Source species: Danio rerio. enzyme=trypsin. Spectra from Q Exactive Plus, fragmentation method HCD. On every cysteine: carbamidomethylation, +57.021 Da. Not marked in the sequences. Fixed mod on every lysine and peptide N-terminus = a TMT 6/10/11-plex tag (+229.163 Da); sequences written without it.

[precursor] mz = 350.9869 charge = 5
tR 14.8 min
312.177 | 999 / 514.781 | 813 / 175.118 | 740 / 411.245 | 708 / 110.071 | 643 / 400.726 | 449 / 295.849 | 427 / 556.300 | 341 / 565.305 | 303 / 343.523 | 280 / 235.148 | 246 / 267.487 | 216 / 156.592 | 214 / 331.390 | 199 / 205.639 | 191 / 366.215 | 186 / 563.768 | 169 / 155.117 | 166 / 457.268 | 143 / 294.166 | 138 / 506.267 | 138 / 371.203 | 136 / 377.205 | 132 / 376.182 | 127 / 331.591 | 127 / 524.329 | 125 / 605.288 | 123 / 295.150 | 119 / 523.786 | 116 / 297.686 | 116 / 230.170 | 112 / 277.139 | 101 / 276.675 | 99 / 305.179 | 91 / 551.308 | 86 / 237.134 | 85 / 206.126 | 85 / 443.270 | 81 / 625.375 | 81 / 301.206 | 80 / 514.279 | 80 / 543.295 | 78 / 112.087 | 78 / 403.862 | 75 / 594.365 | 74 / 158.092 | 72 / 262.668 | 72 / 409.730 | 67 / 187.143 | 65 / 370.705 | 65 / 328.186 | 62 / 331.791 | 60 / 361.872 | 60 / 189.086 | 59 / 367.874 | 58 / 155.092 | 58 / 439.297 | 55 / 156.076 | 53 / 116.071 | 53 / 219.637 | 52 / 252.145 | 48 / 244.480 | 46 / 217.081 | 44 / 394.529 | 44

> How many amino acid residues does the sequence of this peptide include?
Its length is 12 residues.

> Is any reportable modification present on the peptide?
Yes (phosphorylation on S5).

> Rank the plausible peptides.
AHRHS(ph)LDTIVHR (confident)

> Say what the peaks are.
{"110.071": "imm(H)", "112.087": "imm(R-NH3)", "156.592": "y2 2+", "158.092": "y1-NH3", "175.118": "y1", "189.086": "internal DT-CO", "206.126": "y3 2+", "217.081": "internal DT", "219.637": "b2 2+", "230.170": "tag ion", "237.134": "internal VH", "244.480": "b4 3+", "262.668": "y4 2+", "294.166": "y2-H2O", "295.150": "y2-NH3", "297.686": "b3 2+", "301.206": "b1", "312.177": "y2", "331.390": "precursor-H3PO4 5+", "331.591": "precursor-H3PO4 5+ isotope", "331.791": "precursor-H3PO4 5+ 2nd isotope", "366.215": "b4 2+", "370.705": "y6 2+", "376.182": "b7 3+", "400.726": "b5-H3PO4 2+", "411.245": "y3", "457.268": "b6-H3PO4 2+", "514.781": "b7-H3PO4 2+", "524.329": "y4", "563.768": "b7 2+", "565.305": "b8-H3PO4 2+", "594.365": "b3", "605.288": "b8-H2O 2+", "625.375": "y5"}

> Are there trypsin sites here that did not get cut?
1, located after R3.

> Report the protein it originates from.
non-specific serine/threonine protein kinase (ulk1a, B3DJH7), residues 520 to 531.

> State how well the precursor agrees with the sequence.
The error is -0.6 ppm relative to the theoretical m/z of 350.9871.